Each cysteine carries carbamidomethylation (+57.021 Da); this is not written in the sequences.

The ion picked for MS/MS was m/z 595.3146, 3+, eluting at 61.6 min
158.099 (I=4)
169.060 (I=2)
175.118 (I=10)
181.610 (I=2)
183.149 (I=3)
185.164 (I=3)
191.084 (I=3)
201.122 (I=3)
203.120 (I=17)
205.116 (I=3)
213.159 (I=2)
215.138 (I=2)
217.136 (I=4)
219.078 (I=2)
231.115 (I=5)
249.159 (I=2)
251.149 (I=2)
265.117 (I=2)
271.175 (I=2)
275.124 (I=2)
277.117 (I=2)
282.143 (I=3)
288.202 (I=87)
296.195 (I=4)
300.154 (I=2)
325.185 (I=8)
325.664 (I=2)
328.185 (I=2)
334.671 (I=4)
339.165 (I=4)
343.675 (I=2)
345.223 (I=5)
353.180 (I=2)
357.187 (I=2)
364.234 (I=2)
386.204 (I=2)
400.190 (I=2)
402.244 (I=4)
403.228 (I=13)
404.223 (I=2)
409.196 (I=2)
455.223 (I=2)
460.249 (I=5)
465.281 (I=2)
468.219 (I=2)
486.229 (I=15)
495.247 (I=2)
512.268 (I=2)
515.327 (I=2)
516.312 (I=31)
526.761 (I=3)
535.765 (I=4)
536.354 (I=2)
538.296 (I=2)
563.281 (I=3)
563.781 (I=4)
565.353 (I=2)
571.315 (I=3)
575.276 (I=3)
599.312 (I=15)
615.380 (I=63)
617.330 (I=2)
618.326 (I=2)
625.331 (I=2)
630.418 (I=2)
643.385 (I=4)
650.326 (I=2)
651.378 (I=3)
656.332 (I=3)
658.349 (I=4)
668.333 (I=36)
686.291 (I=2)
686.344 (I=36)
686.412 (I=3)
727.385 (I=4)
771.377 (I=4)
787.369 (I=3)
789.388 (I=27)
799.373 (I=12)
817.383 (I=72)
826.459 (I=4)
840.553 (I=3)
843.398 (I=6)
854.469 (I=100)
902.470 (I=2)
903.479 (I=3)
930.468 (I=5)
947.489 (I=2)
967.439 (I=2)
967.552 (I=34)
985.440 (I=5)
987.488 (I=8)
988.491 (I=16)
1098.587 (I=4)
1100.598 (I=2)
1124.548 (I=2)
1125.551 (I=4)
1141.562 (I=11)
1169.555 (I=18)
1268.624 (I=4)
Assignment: ERAEISMLE(-h2o)GAVLDIR
Posterior probability: 85%
Also possible: another sequence or form - 15%
Calculated mass: 1782.9298 Da
Bonds covered: 12 of 15
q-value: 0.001
Protein's organism: Schistosoma japonicum
Observed mass: 1782.922 Da
Order not shown by the fragments: E1-A3, E9-G10
Matched peaks:
169.060	internal-E(-h2o)G
175.118	y1
185.164	internal-VL-CO
191.084	internal-SM-CO
201.122	internal-IS
213.159	internal-VL
219.078	internal-SM
271.175	y2-NH3
282.143	internal-LE(-h2o)G
288.202	y2
328.185	internal-VLD
334.671	b6-H2O^2
339.165	internal-E(-h2o)GAV
343.675	b6^2
353.180	internal-LE(-h2o)GA
357.187	b3
386.204	y3-NH3
400.190	b7-H2O^2
403.228	y3
409.196	b7^2
468.219	b4-H2O
486.229	b4
516.312	y4
571.315	a5
599.312	b5
615.380	y5
658.349	a6
668.333	b6-H2O
686.344	b6
686.412	y6
789.388	a7
799.373	b7-H2O
817.383	b7
854.469	y8
902.470	a8
930.468	b8
967.552	y9
1098.587	y10
1141.562	a11
1169.555	b11
1268.624	b12

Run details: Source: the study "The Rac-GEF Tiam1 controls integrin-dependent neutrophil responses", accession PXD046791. The sample material stems from Mus musculus. The study asks how the Rac-GEF Tiam1 controls neutrophil adhesion, migration and effector responses. Proteins binding nucleotide-free GST-Rac1-G15A were pulled down from fMLP-stimulated wild type and Tiam1 knockout mouse neutrophils and identified by mass spectrometry. GST-Rac1-G15A pull-down on glutathione beads from fMLP-treated neutrophils; short SDS-PAGE, in-gel trypsin digestion, high-pH reversed-phase fractionation into four fractions (Oasis HLB tips); nanoLC-MS/MS on Orbitrap with FAIMS-Pro. Protease: trypsin. Note that the data were acquired on Orbitrap Fusion Lumos with HCD fragmentation.